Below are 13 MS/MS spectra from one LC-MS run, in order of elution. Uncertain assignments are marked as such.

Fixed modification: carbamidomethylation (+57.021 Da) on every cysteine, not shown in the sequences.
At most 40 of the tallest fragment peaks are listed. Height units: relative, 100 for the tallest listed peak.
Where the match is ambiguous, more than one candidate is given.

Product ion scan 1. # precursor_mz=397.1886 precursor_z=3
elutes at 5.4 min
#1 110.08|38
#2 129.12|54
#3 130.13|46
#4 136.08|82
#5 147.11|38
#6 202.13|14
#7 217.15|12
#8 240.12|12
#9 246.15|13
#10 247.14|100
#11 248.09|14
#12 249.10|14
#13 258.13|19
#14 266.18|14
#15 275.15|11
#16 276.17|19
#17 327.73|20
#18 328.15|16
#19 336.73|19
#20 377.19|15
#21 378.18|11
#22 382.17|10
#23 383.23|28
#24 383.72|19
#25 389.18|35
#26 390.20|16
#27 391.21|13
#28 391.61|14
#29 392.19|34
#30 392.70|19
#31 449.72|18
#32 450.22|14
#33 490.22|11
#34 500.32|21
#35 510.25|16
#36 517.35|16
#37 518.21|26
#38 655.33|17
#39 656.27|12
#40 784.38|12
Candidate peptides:
#1 QYDEHQIEK, probability 99%
PTMs: none
Precursor error: +2.4 ppm
Protein match: Ketol-acid reductoisomerase (NADP(+)) (ilvC, A9A2E4)
Organism: Nitrosopumilus maritimus
Identified fragments: 147.11 y1+, 276.17 y2+, 389.18 y3+, 517.35 y4+, 327.73 y5++, 392.19 y6++, 449.72 y7++, 129.12 y1-H2O+, 258.13 y2-H2O+, 275.15 b2-NH3+, 518.21 b4-H2O+, 110.08 immonium H, 136.08 immonium Y

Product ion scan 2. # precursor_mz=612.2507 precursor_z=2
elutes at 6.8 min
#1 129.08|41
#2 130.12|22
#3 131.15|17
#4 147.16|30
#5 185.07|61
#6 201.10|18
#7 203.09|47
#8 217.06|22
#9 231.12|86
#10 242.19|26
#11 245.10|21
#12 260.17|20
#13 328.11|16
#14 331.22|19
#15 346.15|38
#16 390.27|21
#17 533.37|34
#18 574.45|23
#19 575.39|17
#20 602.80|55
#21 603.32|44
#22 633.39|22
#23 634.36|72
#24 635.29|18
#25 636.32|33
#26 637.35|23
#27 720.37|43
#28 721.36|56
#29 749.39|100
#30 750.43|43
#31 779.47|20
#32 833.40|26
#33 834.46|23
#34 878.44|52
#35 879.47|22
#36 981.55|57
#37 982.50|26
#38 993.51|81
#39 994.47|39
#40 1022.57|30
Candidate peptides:
#1 DDDEDTSDALK, probability 99%
PTMs: none
Precursor error: +2.6 ppm
Protein match: Threonine--tRNA ligase (thrS, A9A2B1)
Organism: Nitrosopumilus maritimus
Identified fragments: 147.16 y1+, 260.17 y2+, 331.22 y3+, 533.37 y5+, 634.36 y6+, 749.39 y7+, 878.44 y8+, 993.51 y9+, 231.12 b2+, 346.15 b3+, 129.08 y1-H2O+, 242.19 y2-H2O+, 328.11 b3-H2O+, 203.09 a2+, 602.80 p-H2O++, 635.29 y6+ isotope, 750.43 y7+ isotope, 879.47 y8+ isotope, 994.47 y9+ isotope

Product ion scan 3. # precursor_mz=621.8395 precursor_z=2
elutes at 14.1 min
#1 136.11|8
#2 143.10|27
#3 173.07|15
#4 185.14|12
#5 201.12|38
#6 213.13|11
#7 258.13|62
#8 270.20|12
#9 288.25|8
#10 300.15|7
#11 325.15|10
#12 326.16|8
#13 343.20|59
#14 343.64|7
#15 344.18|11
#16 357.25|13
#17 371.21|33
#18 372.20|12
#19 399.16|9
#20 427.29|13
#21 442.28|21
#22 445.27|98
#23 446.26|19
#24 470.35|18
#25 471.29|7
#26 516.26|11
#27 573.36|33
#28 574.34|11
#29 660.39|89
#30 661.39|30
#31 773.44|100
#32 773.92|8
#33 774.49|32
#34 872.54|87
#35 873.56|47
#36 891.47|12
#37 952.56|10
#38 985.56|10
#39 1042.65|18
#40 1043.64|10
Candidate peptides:
#1 AEGIVISGAPGSGK, probability 99%
PTMs: none
Precursor error: +2.3 ppm
Protein match: PilT protein domain protein (Nmar_1054, A9A4H2)
Organism: Nitrosopumilus maritimus
Identified fragments: 445.27 y5+, 516.26 y6+, 573.36 y7+, 660.39 y8+, 773.44 y9+, 872.54 y10+, 985.56 y11+, 1042.65 y12+, 201.12 b2+, 258.13 b3+, 371.21 b4+, 470.35 b5+, 952.56 b11+, 427.29 y5-H2O+, 173.07 a2+, 343.20 a4+, 442.28 a5+, 372.20 b4+ isotope, 446.26 y5+ isotope, 471.29 b5+ isotope, 574.34 y7+ isotope, 661.39 y8+ isotope, 873.56 y10+ isotope, 1043.64 y12+ isotope

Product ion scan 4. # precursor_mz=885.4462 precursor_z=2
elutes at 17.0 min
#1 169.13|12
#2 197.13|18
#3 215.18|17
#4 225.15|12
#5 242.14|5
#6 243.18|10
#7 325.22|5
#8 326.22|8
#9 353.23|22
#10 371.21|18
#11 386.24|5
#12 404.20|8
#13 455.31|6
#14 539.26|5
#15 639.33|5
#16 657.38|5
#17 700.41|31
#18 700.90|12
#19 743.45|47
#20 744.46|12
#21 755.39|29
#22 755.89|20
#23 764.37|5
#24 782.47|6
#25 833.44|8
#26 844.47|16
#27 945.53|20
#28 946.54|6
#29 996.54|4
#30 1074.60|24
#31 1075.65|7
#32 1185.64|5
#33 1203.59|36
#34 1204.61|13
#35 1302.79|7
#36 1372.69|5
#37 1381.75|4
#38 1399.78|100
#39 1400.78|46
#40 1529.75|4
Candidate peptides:
#1 EIQPVEETTPEIQEK, probability 99%
PTMs: none
Precursor error: +2.7 ppm
Protein match: Uncharacterized protein (Nmar_1550, A9A5W8)
Organism: Nitrosopumilus maritimus
Identified fragments: 404.20 y3+, 743.45 y6+, 844.47 y7+, 945.53 y8+, 1074.60 y9+, 1203.59 y10+, 1302.79 y11+, 1399.78 y12+, 700.41 y12++, 764.37 y13++, 243.18 b2+, 371.21 b3+, 386.24 y3-H2O+, 1185.64 y10-H2O+, 1381.75 y12-H2O+, 755.39 y13-H2O++, 225.15 b2-H2O+, 353.23 b3-H2O+, 215.18 a2+, 539.26 a5+, 744.46 y6+ isotope, 946.54 y8+ isotope, 1075.65 y9+ isotope, 1204.61 y10+ isotope, 1400.78 y12+ isotope

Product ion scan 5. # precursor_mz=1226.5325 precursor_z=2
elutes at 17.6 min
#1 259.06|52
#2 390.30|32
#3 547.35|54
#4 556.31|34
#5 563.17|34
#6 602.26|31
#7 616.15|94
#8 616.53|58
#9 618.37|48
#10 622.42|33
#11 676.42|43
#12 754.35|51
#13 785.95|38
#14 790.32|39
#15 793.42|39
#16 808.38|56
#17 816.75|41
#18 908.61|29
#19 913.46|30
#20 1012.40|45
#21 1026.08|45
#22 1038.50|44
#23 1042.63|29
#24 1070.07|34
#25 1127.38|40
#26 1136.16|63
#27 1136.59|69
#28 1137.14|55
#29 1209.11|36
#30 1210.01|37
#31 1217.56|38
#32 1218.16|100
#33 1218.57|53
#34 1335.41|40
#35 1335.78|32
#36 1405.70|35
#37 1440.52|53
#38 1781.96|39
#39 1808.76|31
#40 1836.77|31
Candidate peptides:
#1 ESWNKYNDADGCPDIAPEQSR, probability 60%
Identified fragments: 390.30 y3+, 616.15 y5+, 1012.40 y9+, 808.38 b6+, 1440.52 b12+, 1836.77 b16+, 790.32 b6-H2O+, 1217.56 p-H2O++

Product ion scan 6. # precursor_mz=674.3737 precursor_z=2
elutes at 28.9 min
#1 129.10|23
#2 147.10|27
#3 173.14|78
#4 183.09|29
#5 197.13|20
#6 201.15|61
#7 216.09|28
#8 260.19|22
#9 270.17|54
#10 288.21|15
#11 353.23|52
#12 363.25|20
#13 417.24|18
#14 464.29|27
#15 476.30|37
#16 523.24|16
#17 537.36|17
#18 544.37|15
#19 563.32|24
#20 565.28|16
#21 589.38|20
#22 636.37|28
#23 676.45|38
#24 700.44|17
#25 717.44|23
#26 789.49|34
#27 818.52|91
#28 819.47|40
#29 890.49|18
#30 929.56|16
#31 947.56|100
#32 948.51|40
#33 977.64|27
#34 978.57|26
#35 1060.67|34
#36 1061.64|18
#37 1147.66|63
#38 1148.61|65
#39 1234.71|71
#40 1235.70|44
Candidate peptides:
#1 ISSLETQITDLK, probability 99%
PTMs: none
Precursor error: +2.6 ppm
Protein match: Uncharacterized protein (Nmar_0999, A9A3G3)
Organism: Nitrosopumilus maritimus
Identified fragments: 147.10 y1+, 476.30 y4+, 589.38 y5+, 717.44 y6+, 818.52 y7+, 947.56 y8+, 1060.67 y9+, 1147.66 y10+, 1234.71 y11+, 201.15 b2+, 288.21 b3+, 129.10 y1-H2O+, 700.44 y6-NH3+, 929.56 y8-H2O+, 183.09 b2-H2O+, 270.17 b3-H2O+, 173.14 a2+, 260.19 y2+ or a3+, 819.47 y7+ isotope, 948.51 y8+ isotope, 1061.64 y9+ isotope, 1235.70 y11+ isotope

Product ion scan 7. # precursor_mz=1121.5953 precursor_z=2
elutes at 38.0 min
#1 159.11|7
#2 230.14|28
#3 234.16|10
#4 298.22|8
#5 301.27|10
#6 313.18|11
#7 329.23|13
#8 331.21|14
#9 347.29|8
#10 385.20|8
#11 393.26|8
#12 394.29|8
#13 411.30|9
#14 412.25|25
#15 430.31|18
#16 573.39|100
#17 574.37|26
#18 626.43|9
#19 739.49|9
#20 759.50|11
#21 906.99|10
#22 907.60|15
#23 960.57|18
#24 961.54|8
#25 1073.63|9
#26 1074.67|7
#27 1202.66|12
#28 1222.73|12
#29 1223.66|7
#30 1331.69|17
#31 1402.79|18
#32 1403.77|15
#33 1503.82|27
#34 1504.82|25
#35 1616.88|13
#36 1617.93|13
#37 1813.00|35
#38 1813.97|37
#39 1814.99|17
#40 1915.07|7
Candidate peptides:
#1 TGAVTPVLTAEELNSSVPELSK, probability 99%
PTMs: none
Precursor error: +0.9 ppm
Protein match: Glutamyl-tRNA(Gln) amidotransferase subunit D (gatD, A9A139)
Organism: Nitrosopumilus maritimus
Identified fragments: 234.16 y2+, 347.29 y3+, 573.39 y5+, 759.50 y7+, 960.57 y9+, 1073.63 y10+, 1202.66 y11+, 1331.69 y12+, 1402.79 y13+, 1503.82 y14+, 1616.88 y15+, 1813.00 y17+, 906.99 y17++, 159.11 b2+, 230.14 b3+, 329.23 b4+, 430.31 b5+, 626.43 b7+, 739.49 b8+, 412.25 b5-H2O+, 301.27 a4+, 574.37 y5+ isotope, 961.54 y9+ isotope, 1074.67 y10+ isotope, 1403.77 y13+ isotope, 1504.82 y14+ isotope, 1617.93 y15+ isotope, 1813.97 y17+ isotope

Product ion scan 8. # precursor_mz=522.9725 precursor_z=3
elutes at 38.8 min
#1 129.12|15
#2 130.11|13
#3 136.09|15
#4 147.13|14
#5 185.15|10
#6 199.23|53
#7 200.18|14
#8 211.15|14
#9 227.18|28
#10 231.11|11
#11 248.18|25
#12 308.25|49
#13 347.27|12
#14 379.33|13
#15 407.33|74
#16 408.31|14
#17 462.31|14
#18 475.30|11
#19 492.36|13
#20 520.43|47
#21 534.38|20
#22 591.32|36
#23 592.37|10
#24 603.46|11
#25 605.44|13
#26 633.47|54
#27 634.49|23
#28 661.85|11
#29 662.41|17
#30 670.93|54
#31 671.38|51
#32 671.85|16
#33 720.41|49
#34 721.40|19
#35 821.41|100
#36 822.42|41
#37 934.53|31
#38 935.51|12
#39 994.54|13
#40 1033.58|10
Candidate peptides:
#1 ILPPLVITEEDVTK, probability 99%
PTMs: none
Precursor error: +2.6 ppm
Protein match: Putative [LysW]-aminoadipate semialdehyde/glutamate semialdehyde transaminase (lysJ, A9A1K8)
Organism: Nitrosopumilus maritimus
Identified fragments: 147.13 y1+, 248.18 y2+, 347.27 y3+, 462.31 y4+, 591.32 y5+, 720.41 y6+, 821.41 y7+, 934.53 y8+, 1033.58 y9+, 670.93 y12++, 227.18 b2+, 211.15 b4++, 534.38 b5+, 633.47 b6+, 129.12 y1-H2O+, 231.11 y2-NH3+, 661.85 y12-H2O++, 199.23 a2+, 605.44 a6+, 592.37 y5+ isotope, 634.49 b6+ isotope, 721.40 y6+ isotope, 822.42 y7+ isotope, 935.51 y8+ isotope

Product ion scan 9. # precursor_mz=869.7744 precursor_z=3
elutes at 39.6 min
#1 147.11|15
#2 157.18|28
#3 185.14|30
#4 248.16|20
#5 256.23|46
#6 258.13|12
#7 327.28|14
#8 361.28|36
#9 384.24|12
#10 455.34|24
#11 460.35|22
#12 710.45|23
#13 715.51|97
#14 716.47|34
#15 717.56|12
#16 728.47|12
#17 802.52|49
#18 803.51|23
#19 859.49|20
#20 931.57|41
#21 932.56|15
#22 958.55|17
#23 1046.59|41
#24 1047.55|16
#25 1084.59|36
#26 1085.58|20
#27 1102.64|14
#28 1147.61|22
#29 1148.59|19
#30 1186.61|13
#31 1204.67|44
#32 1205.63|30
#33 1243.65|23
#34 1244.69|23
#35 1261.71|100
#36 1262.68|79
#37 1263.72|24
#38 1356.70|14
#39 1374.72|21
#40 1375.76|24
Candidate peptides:
#1 ALAAGASSVMVGSMLGGTDESPGTVLTK, probability 99%
PTMs: none
Precursor error: +3.1 ppm
Protein match: Inosine-5'-monophosphate dehydrogenase (guaB, A9A5Y7)
Organism: Nitrosopumilus maritimus
Identified fragments: 147.11 y1+, 248.16 y2+, 361.28 y3+, 460.35 y4+, 715.51 y7+, 802.52 y8+, 931.57 y9+, 1046.59 y10+, 1147.61 y11+, 1204.67 y12+, 1261.71 y13+, 1374.72 y14+, 185.14 b2+, 256.23 b3+, 327.28 b4+, 384.24 b5+, 455.34 b6+, 728.47 b9+, 859.49 b10+, 958.55 b11+, 1102.64 b13+, 1186.61 y12-H2O+, 1243.65 y13-H2O+, 1244.69 y13-NH3+, 710.45 b9-H2O+, 1084.59 b13-H2O+, 157.18 a2+, 716.47 y7+ isotope, 803.51 y8+ isotope, 932.56 y9+ isotope, 1047.55 y10+ isotope, 1085.58 b13-H2O+ isotope, 1148.59 y11+ isotope, 1205.63 y12+ isotope, 1262.68 y13+ isotope

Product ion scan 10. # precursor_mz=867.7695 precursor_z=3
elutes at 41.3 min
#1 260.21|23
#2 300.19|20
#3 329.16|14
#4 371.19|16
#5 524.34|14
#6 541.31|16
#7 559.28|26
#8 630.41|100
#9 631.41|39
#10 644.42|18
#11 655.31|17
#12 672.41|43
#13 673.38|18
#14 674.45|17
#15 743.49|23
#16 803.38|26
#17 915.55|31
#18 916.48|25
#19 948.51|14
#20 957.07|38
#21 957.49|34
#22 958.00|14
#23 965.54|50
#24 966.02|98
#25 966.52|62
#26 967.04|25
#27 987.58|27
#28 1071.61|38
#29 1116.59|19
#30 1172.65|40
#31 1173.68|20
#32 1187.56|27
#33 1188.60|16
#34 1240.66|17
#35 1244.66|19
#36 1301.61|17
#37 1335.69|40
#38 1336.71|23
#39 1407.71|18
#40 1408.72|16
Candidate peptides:
#1 EGIMQIPPTTQGTSSSNEIPSWIK, probability 90%
PTMs: none
Precursor error: +2.9 ppm
Protein match: Peptidase (Nmar_0467, A9A177)
Organism: Nitrosopumilus maritimus
Identified fragments: 260.21 y2+, 630.41 y5+, 743.49 y6+, 965.54 y18++, 300.19 b3+, 559.28 b5+, 672.41 b6+, 541.31 b5-H2O+, 655.31 b6-NH3+, 644.42 a6+, 631.41 y5+ isotope, 673.38 b6+ isotope

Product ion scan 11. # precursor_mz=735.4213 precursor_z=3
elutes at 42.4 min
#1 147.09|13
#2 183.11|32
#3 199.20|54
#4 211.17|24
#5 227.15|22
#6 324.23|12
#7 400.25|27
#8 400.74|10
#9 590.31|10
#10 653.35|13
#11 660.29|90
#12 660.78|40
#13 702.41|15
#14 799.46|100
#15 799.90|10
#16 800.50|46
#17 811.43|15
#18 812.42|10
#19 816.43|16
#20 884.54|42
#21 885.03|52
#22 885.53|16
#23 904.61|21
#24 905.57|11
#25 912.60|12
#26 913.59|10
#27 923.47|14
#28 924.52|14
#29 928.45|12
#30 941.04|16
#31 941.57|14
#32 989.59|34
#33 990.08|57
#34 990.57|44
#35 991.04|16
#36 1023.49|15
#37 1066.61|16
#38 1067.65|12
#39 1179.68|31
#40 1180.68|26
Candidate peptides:
#1 LLPILNLEEEKIPPETLDK, probability 90%
PTMs: none
Precursor error: +3.1 ppm
Protein match: AAA family ATPase, CDC48 subfamily (Nmar_0101, A9A140)
Organism: Nitrosopumilus maritimus
Identified fragments: 147.09 y1+, 702.41 y6+, 799.46 y7+, 400.25 y7++, 912.60 y8+, 884.54 y15++, 590.31 y15+++, 941.04 y16++, 989.59 y17++, 660.29 y17+++, 227.15 b2+, 324.23 b3+, 199.20 a2+

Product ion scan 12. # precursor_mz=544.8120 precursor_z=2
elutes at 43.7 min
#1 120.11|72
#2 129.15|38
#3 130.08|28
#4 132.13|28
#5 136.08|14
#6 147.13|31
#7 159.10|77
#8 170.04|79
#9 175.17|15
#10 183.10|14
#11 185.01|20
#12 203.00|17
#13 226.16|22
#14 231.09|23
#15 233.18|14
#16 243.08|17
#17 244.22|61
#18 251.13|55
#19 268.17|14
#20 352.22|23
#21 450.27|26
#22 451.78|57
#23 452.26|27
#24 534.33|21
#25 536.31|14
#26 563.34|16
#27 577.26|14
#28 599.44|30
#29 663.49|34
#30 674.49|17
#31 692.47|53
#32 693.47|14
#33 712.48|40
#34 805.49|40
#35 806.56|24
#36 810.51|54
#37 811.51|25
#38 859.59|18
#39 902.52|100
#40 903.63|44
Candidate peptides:
#1 WPLELGFVK, probability 99%
PTMs: none
Precursor error: +2.6 ppm
Protein match: Rieske (2Fe-2S) domain protein (Nmar_0162, A9A1T7)
Organism: Nitrosopumilus maritimus
Identified fragments: 147.13 y1+, 450.27 y4+, 563.34 y5+, 692.47 y6+, 805.49 y7+, 902.52 y8+, 451.78 y8++, 129.15 y1-H2O+, 674.49 y6-H2O+, 120.11 immonium F, 693.47 y6+ isotope, 806.56 y7+ isotope, 903.63 y8+ isotope

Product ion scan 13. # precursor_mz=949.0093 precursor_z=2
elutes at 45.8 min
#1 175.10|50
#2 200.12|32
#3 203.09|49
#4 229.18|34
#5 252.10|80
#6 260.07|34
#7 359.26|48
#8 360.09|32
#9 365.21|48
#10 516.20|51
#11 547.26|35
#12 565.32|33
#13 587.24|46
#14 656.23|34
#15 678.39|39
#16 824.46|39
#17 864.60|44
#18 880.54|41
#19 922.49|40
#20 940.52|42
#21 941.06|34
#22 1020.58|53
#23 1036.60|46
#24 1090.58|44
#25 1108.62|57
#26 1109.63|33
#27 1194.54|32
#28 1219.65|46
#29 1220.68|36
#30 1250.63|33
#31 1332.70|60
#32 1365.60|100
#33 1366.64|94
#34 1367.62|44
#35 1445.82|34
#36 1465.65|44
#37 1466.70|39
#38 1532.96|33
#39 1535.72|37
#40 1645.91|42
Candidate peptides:
#1 HNLSIIEDAAQSLGSTLK, probability 99%
PTMs: none
Precursor error: +4.6 ppm
Protein match: Glutamine--scyllo-inositol transaminase (Nmar_1748, A9A2W7)
Organism: Nitrosopumilus maritimus
Identified fragments: 260.07 y2+, 1090.58 y11+, 1219.65 y12+, 1332.70 y13+, 1445.82 y14+, 1532.96 y15+, 1645.91 y16+, 880.54 y17++, 252.10 b2+, 365.21 b3+, 565.32 b5+, 678.39 b6+, 922.49 b8+, 547.26 b5-H2O+, 1220.68 y12+ isotope

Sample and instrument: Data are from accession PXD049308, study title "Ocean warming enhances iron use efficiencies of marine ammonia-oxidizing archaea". The sample derives from Nitrosopumilus maritimus SCM1. Experimental condition: strain: SCM1; material: whole cells; medium: trace metal clean medium with 1 mM ammonia. Protease used: trypsin. Instrument | Orbitrap Fusion. MS2 resolution: low (0.5 m/z tolerance).